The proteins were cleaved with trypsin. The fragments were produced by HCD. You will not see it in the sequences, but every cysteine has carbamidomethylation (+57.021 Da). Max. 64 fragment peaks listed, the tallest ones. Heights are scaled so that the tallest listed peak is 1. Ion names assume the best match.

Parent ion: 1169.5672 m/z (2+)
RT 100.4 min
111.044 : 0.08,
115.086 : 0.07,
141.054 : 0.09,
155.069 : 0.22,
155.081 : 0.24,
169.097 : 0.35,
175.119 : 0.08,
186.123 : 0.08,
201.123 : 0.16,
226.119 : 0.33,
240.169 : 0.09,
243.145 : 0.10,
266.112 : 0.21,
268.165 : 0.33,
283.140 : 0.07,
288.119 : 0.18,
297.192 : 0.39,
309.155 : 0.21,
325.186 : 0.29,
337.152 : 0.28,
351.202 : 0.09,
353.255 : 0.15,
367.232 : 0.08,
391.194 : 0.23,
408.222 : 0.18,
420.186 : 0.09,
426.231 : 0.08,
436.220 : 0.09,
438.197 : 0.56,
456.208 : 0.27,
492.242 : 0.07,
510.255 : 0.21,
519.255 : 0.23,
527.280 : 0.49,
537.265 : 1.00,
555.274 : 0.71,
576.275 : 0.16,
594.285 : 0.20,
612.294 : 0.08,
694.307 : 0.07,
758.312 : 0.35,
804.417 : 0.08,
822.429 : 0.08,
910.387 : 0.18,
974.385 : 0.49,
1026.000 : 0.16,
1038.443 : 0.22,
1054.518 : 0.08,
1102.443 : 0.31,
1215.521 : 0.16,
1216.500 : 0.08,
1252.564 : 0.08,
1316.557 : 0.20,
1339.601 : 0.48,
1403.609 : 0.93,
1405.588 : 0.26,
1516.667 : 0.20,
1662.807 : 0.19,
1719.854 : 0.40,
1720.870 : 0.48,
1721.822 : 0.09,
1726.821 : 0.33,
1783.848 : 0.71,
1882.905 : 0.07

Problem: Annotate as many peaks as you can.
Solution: 175.119 is y1 +R; 391.194 is y3 +SE; 758.312 is y6 +GYM[Oxidation]; 974.385 is y8 +SE; 1102.443 is y9 +Q; 1215.521 is y10 +L; 1316.557 is y11 +T; 1403.609 is y12 +S; 1516.667 is y13 +I; 1726.821 is y15 +PL; 1783.848 is y16 +G; 1882.905 is y17 +V; 1026.000 is y19^2+ +PA; 1054.518 is y20^2+ +G; 288.119 is b3 +TEG; 456.208 is b5 +PA; 555.274 is b6 +V; 612.294 is b7 +G; 822.429 is b9 +PL; 910.387 is y8-CH4SO; 1038.443 is y9-CH4SO; 1339.601 is y12-CH4SO; 1719.854 is y16-CH4SO; 438.197 is b5-H2O; 537.265 is b6-H2O; 594.285 is b7-H2O; 804.417 is b9-H2O; 527.280 is a6; 155.081 is internal-GP; 169.097 is internal-PA; 201.123 is internal-IS; 226.119 is internal-GPA; 268.165 is internal-PAV; 325.186 is internal-GPAV; 367.232 is internal-VGPL; 1720.870 is y16-CH4SO isotope

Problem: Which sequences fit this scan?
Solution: TEGPAVGPLISTLQSEGYM[Oxidation]SER
Confidence: secure

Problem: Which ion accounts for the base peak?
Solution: m/z 537.265 is labelled b6-H2O, which refers to the first 6 residues (TEGPAV), charge 1+ after loss of water.

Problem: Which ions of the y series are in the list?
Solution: y1, y3, y6, y8, y9, y10, y11, y12, y13, y15, y16, y17, y19 and y20.